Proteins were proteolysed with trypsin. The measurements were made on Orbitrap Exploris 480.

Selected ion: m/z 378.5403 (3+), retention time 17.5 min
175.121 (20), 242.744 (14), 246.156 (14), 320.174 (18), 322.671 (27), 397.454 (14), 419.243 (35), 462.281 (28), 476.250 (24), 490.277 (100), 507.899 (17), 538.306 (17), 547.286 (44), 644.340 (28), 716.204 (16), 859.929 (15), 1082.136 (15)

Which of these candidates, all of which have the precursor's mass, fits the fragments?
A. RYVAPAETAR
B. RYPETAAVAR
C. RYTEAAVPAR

A fits best. Tally of matched b and y ions: 9 for A, 3 for B and 3 for C.

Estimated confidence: secure
Annotation:
ion	m/z
y1	175.121
y2	246.156
b2	320.174
y6^2+	322.671
b3	419.243
y4	476.250
b4	490.277
y5	547.286
y6	644.340